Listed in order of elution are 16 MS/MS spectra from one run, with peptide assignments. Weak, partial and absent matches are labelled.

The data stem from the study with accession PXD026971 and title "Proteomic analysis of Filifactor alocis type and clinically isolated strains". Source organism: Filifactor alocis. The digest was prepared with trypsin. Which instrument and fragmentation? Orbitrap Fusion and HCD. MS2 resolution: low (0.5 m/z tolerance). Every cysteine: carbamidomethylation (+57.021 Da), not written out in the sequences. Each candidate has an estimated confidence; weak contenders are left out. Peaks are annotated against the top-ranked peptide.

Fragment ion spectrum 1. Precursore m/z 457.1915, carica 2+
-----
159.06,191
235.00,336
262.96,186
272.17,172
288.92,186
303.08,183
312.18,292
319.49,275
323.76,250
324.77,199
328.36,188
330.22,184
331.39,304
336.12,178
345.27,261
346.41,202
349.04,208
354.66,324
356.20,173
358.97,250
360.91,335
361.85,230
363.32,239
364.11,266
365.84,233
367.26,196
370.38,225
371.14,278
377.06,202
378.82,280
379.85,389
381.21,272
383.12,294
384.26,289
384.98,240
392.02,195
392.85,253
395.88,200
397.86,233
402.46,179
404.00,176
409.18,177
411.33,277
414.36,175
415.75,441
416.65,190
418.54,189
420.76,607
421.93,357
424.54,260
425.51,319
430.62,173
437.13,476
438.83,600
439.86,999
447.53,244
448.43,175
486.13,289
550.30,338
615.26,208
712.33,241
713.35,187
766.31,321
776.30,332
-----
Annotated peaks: y3 +M(ox)DR (437.13), y4 +L (550.30), y6 +SE (766.31), b2 +M(ox)S (235.00), b3 +E (364.11), a3 (336.12)
Suggested sequence: M(ox)SELM(ox)DR 35%; or something unlisted 65%

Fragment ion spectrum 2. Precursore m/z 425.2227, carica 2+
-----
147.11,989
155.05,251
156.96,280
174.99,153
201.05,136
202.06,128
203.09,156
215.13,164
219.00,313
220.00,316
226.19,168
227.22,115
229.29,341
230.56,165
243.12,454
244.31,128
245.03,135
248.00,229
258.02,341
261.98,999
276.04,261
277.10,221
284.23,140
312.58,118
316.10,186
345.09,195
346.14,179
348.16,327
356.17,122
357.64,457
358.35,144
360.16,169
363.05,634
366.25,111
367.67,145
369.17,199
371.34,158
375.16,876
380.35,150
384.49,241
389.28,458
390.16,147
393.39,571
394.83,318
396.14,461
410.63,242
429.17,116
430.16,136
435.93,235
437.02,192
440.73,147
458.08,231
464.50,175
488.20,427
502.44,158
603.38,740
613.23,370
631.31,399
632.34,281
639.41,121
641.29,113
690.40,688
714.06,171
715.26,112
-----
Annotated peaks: y1 +K (147.11), y2 +E (276.04), y3 +L (389.28), y4 +L (502.44), y5 +E (631.31), b2 +AM(ox) (219.00), b3 +E (348.16), b2-H2O (201.05), y3+i (390.16)
Suggested sequence: AM(ox)ELLEK 80%; or something unlisted 20%

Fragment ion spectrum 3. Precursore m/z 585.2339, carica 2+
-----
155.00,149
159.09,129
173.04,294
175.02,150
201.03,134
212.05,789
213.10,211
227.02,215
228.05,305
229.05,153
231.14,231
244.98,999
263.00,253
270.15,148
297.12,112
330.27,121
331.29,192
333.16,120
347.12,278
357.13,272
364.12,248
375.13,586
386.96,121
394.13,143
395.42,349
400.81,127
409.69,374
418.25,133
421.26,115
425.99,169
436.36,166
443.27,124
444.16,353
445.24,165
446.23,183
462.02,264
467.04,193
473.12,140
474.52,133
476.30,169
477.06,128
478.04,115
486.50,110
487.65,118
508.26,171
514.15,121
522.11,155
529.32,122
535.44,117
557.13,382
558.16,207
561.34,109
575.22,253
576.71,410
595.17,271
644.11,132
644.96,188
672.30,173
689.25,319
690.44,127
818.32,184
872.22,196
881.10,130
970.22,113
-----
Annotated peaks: y2 +ED (263.00), y3 +T (364.12), y4 +G (421.26), y5 +S (508.26), y6 +S (595.17), y8 +NY (872.22), b2 +EA (201.03), b5 +PNY (575.22), y2-H2O (244.98), b4-H2O (394.13), b5-H2O (557.13), a2 (173.04), a3 (270.15)
Suggested sequence: EAPNYSSGTED 98%
Elemental formula: C47H68N12O23
Calculated monoisotopic mass: 1168.4520 Da
Precursor error: +1.0 ppm
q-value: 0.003
Source protein: Inosine-5'-monophosphate dehydrogenase (guaB, D6GQT6)
Taxon: Filifactor alocis
Residues whose order the peaks leave open: E1-A2, N4-Y5, E10-D11

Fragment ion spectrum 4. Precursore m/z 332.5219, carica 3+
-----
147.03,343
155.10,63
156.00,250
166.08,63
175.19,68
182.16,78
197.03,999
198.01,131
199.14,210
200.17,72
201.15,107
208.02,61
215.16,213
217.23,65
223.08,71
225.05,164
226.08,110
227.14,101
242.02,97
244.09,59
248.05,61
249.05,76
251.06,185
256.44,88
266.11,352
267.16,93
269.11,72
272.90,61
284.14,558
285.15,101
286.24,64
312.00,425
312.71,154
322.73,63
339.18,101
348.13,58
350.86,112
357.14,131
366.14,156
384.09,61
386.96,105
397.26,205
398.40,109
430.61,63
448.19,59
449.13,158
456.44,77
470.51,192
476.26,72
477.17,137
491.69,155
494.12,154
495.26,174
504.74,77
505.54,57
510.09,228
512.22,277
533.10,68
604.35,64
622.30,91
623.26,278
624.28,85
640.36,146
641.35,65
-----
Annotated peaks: no ion series assigned
Suggested sequence: unknown

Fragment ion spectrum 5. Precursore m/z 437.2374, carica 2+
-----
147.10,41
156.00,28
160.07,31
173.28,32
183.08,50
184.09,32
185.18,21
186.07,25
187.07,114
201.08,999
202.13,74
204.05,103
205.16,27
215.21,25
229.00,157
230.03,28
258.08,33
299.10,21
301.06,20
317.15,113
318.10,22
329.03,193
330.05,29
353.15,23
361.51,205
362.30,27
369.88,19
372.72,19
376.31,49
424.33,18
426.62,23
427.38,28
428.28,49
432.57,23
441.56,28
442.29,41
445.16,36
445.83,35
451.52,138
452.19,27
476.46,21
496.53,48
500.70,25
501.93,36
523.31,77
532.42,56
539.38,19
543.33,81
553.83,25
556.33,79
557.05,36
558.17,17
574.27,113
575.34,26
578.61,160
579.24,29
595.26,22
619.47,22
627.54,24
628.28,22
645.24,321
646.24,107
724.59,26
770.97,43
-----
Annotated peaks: y1 +K (147.10), y2 +G (204.05), y3 +I (317.15), y4 +Q (445.16), y5 +E (574.27), y6 +A (645.24), b2 +DL (229.00), y2-H2O (186.07), y2-NH3 (187.07), y3-H2O (299.10), y6-NH3 (628.28), a2 (201.08), y5+i (575.34), y6+i (646.24)
Suggested sequence: DLAEQIGK 95%
Elemental formula: C37H64N10O14
Calculated monoisotopic mass: 872.4603 Da
Precursor error: -0.1 ppm
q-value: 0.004
Source protein: ABC transporter, substrate-binding protein (HMPREF0389_00894, D6GQB9)
Taxon: Filifactor alocis
Residues whose order the peaks leave open: D1-L2

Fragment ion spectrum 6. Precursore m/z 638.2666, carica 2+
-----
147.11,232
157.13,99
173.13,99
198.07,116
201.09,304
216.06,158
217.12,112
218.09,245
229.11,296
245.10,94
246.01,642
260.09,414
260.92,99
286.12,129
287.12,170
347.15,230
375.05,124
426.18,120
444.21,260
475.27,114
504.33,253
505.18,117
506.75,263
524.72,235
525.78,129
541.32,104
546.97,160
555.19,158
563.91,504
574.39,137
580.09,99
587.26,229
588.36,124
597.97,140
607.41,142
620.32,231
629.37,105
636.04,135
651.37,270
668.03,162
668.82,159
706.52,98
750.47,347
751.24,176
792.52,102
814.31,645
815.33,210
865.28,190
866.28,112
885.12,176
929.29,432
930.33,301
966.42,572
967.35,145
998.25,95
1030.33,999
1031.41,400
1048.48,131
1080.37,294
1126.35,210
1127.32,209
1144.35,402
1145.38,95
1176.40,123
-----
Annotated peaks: no ion series assigned
Suggested sequence: no peptide assigned

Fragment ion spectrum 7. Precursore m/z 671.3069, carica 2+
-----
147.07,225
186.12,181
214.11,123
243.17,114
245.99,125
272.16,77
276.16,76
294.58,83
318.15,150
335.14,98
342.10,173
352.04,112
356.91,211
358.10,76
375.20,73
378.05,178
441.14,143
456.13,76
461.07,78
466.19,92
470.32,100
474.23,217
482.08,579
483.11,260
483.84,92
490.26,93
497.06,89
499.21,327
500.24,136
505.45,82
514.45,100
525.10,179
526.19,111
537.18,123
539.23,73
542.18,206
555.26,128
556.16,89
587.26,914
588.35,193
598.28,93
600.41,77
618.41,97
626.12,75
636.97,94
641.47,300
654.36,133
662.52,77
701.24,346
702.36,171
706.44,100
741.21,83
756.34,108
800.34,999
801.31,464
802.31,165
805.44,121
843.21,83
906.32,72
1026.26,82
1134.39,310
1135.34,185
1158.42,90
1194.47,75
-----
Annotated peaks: no ion series assigned
Suggested sequence: no peptide assigned

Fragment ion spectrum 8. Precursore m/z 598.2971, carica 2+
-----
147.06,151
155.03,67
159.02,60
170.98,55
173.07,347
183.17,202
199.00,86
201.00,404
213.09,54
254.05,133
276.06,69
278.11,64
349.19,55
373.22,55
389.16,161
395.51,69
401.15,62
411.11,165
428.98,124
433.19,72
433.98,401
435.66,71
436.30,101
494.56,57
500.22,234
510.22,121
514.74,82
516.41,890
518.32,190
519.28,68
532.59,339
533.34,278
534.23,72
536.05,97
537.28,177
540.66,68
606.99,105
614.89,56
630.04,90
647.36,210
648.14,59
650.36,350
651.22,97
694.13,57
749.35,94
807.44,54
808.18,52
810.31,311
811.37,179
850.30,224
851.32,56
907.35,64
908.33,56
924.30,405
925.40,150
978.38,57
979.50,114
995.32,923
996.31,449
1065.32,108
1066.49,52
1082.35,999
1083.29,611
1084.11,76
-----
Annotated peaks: y1 +K (147.06), y2 +E (276.06), y3 +L (389.16), y4 +E (518.32), y5 +E (647.36), y6 +Y (810.31), y7 +N (924.30), y8 +A (995.32), y9 +S (1082.35), b2 +IS (201.00), b7 (807.44), y4-H2O (500.22), y7-NH3 (907.35), y8-NH3 (978.38), y9-NH3 (1065.32), b2-H2O (183.17), b3-H2O (254.05), a2 (173.07), y4+i (519.28), y6+i (811.37), y7+i (925.40), y8+i (996.31), y9-NH3+i (1066.49), y9+i (1083.29)
Suggested sequence: ISANYEELEK 99%
Elemental formula: C52H82N12O20
Calculated monoisotopic mass: 1194.5768 Da
Precursor error: +2.4 ppm
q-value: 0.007
Source protein: Uncharacterized protein (HMPREF0389_00864, D6GQ89)
Taxon: Filifactor alocis
Residues whose order the peaks leave open: none

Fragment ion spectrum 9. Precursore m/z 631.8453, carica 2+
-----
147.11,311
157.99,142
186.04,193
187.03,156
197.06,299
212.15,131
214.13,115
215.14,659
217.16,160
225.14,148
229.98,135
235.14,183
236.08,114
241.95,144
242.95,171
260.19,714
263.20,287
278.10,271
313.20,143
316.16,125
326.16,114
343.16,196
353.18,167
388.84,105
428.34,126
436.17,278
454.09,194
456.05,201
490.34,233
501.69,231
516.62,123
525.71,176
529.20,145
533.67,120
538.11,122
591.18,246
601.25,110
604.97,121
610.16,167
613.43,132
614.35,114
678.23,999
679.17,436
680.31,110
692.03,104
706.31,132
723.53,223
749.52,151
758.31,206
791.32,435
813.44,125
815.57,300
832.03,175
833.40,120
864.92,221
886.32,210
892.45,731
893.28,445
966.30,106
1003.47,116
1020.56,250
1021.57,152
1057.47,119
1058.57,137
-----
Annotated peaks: y1 +K (147.11), y4 +TLE (490.34), y5 +T (591.18), y6 +S (678.23), y7 +I (791.32), y8 +T (892.45), y9 +Q (1020.56), b2 +EL (242.95), y9-NH3 (1003.47), b2-H2O (225.14), b3-H2O (353.18), b4-H2O (454.09), a2 (215.14), a3 (343.16), y6+i (679.17), y8+i (893.28), y9+i (1021.57)
Suggested sequence: ELQTISTTLEK 99%
Elemental formula: C54H95N13O21
Calculated monoisotopic mass: 1261.6765 Da
Precursor error: -0.4 ppm
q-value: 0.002
Source protein: Hydrogenase maturation GTPase HydF (hydF, D6GSQ1)
Taxon: Filifactor alocis
Residues whose order the peaks leave open: E1-L2, T8-E10

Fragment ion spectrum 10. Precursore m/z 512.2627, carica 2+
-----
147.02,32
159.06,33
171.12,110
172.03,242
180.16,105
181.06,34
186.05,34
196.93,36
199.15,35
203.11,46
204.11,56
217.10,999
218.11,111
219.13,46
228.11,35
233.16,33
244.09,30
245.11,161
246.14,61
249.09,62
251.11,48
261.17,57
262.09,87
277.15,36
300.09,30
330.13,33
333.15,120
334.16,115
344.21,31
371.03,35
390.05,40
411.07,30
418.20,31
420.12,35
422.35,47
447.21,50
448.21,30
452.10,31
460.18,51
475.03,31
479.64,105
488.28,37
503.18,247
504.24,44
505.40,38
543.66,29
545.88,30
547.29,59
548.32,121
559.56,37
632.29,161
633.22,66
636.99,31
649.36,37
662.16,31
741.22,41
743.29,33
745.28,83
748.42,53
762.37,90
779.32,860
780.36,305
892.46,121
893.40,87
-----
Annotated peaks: y1 +K (147.02), y2 +D (262.09), y3 +A (333.15), y6 +EGL (632.29), y7 +F (779.32), y8 +I (892.46), b2 +MI (245.11), b7 (762.37), y2-H2O (244.09), a2 (217.10), y6+i (633.22), y7+i (780.36), y8+i (893.40)
Suggested sequence: MIFEGLADK 98%
Elemental formula: C46H74N10O14S
Calculated monoisotopic mass: 1022.5107 Da
Precursor error: +0.2 ppm
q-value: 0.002
Source protein: Signal recognition particle protein (ffh, D6GQ41)
Taxon: Filifactor alocis
Residues whose order the peaks leave open: E4-L6

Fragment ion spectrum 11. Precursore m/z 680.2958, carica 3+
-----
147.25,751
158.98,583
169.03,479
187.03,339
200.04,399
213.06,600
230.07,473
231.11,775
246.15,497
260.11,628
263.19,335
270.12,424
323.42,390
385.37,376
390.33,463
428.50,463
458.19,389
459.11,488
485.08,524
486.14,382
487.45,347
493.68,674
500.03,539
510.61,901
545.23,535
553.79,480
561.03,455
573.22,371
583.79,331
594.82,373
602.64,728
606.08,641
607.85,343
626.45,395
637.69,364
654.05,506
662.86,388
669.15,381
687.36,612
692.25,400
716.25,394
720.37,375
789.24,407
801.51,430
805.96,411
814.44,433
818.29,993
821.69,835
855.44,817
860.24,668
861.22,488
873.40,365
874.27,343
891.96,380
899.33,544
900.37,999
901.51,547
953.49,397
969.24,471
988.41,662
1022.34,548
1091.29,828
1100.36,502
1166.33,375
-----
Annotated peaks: no ion series assigned
Suggested sequence: unknown

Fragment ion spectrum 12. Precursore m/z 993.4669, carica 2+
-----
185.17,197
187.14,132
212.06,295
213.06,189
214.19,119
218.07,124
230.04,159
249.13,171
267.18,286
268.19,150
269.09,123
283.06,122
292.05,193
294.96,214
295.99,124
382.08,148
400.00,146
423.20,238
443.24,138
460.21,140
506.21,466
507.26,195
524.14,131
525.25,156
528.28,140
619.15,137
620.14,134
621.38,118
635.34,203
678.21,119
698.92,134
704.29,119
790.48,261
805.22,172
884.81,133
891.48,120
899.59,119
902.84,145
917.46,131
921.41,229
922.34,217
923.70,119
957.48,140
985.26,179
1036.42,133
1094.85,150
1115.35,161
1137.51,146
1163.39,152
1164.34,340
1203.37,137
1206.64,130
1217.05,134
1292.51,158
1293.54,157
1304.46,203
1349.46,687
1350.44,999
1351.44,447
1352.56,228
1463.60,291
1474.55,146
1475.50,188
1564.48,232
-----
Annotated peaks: y2 +AK (218.07), y4 +EI (460.21), y7 +NSE (790.48), y8 +M (921.41), y10 +EI (1163.39), y12 +GE (1349.46), b2 +MY (294.96), b3 +Q (423.20), b4 +T (524.14), y4-NH3 (443.24), b4-H2O (506.21), b5-H2O (619.15), b7-H2O (805.22), a2 (267.18), y11 or b11-H2O (1292.51)
Suggested sequence: MYQTIGEEIMNSEEIAK 99%
Elemental formula: C84H136N20O31S2
Calculated monoisotopic mass: 1984.9122 Da
Precursor error: +3.6 ppm
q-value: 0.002
Source protein: Uncharacterized protein (HMPREF0389_01234, D6GSZ7)
Taxon: Filifactor alocis
Residues whose order the peaks leave open: M1-Y2, G6-E7, E8-I9, N11-E13, E14-I15, A16-K17

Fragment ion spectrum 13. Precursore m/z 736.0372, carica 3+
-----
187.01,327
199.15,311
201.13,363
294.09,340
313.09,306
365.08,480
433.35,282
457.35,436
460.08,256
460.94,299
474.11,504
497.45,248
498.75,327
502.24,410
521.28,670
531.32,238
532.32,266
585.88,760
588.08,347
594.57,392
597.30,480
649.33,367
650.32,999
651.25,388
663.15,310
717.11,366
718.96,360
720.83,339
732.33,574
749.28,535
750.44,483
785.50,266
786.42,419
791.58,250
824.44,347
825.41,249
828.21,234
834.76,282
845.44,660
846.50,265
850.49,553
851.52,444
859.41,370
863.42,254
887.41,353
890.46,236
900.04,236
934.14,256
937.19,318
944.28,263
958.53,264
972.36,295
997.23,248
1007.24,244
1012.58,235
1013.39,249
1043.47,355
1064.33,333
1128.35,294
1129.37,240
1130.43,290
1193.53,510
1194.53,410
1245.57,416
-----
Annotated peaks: no ion series assigned
Suggested sequence: no confident match

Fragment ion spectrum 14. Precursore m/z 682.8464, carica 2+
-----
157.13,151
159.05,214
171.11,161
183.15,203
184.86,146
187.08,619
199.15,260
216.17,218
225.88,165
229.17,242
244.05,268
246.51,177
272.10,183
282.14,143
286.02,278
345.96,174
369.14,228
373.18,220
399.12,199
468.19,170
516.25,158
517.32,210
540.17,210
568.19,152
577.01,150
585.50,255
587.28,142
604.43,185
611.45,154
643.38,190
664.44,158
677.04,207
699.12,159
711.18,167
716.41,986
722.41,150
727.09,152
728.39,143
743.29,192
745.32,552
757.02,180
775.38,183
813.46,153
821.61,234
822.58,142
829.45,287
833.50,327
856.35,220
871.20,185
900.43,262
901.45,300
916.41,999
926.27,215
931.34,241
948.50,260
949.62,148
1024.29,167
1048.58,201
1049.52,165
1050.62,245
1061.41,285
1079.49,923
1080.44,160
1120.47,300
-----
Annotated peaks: no ion series assigned
Suggested sequence: unidentified

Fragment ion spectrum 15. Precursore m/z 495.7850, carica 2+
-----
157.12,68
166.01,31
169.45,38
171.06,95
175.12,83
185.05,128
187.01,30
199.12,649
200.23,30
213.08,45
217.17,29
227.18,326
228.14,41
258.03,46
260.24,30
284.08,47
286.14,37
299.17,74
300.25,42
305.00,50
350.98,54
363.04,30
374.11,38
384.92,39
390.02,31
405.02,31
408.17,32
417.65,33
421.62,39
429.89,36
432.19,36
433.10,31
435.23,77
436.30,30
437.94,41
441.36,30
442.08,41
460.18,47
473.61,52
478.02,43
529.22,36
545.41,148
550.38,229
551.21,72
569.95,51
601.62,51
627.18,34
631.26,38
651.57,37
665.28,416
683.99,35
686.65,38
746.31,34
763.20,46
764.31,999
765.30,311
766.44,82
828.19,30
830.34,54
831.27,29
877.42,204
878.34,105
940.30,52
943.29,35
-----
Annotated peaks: y1 +R (175.12), y3 +LF (435.23), y4 +D (550.38), y5 +D (665.28), y6 +V (764.31), y7 +L (877.42), b2 +LL (227.18), b4 +VD (441.36), y1-H2O (157.12), y6-H2O (746.31), a2 (199.12), y3+i (436.30), y4+i (551.21), y6+i (765.30), y7+i (878.34)
Suggested sequence: LLVDDLFR 95%
Elemental formula: C46H75N11O13
Calculated monoisotopic mass: 989.5546 Da
Precursor error: +0.9 ppm
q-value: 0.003
Source protein: Uncharacterized protein (HMPREF0389_01431, D6GTJ3)
Taxon: Filifactor alocis
Residues whose order the peaks leave open: L6-F7

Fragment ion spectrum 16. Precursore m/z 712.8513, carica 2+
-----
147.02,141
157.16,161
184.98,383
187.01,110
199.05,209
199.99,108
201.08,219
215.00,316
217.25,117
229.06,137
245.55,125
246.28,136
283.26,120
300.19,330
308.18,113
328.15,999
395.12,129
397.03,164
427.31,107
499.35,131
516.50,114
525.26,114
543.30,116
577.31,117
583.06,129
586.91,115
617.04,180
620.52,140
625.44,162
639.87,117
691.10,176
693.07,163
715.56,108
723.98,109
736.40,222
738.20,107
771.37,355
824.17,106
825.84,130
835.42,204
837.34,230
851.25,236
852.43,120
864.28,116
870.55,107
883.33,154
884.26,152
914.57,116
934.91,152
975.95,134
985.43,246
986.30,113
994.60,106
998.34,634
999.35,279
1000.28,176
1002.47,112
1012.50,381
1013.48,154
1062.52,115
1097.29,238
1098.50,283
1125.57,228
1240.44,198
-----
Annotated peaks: y1 +K (147.02), y6 (691.10), y7 +C (851.25), y8 +F (998.34), y9 +V (1097.29), b2 +VD (215.00), b3 +L (328.15), a2 (187.01), a3 (300.19), y7+i (852.43), y8+i (999.35)
Suggested sequence: VDLVFCALNMDK 85%; or something unlisted 15%
Elemental formula: C62H101N15O19S2
Calculated monoisotopic mass: 1423.6840 Da
Precursor error: +2.9 ppm
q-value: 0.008
Source protein: Aspartate-semialdehyde dehydrogenase (asd, D6GSA1)
Taxon: Filifactor alocis
Residues whose order the peaks leave open: V1-D2, A7-D11